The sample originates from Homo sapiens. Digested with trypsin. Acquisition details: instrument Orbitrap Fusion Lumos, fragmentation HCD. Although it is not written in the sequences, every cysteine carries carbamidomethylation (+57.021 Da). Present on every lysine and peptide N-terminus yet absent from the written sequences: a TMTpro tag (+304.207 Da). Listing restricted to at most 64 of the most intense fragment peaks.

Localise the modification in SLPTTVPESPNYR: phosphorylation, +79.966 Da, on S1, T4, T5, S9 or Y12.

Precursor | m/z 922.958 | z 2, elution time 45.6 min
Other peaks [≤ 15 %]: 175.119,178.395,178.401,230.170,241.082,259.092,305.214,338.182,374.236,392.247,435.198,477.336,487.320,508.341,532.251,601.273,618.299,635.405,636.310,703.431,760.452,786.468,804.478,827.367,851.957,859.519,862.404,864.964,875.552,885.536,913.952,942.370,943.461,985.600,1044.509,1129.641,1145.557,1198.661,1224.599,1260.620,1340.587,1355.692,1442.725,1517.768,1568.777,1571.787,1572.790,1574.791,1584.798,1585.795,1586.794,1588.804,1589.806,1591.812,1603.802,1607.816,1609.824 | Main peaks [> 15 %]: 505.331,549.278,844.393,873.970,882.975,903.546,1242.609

With the modification at S9, the peptide reads SLPTTVPES[+79.9663]PNYR. Evidence: y2+ at 338.182 and y4+ at 549.278. Fits S9. Does not fit Y12. There is a fit between b5+ at 804.478, b6+ at 903.546 and y7+ at 942.370 and S9, and none between b5+ at 804.478, b6+ at 903.546 and y7+ at 942.370 and T5. Judged by b5+ at 804.478, b6+ at 903.546 and y7+ at 942.370, the fit is to S9 and not to T4.

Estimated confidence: firm
Fragment matches: 175.119 -> y1+, 305.214 -> whole tag, 338.182 -> y2+, 392.247 -> b1+, 435.198 -> y3-NH3+, 477.336 -> a2+, 487.320 -> b2-H2O+, 505.331 -> b2+, 532.251 -> y4-NH3+, 549.278 -> y4+, 618.299 -> y5-H3PO4+, 703.431 -> b4+, 786.468 -> b5-H2O+, 804.478 -> b5+, 844.393 -> y7-H3PO4+, 873.970 -> prec-H3PO4++, 875.552 -> a6+, 885.536 -> b6-H2O+, 903.546 -> b6+, 913.952 -> prec-H2O++, 942.370 -> y7+, 943.461 -> y8-H3PO4+, 1044.509 -> y9-H3PO4+, 1129.641 -> b8+, 1145.557 -> y10-H3PO4+, 1198.661 -> b9-H3PO4+, 1242.609 -> y11-H3PO4+, 1340.587 -> y11+, 1355.692 -> y12-H3PO4+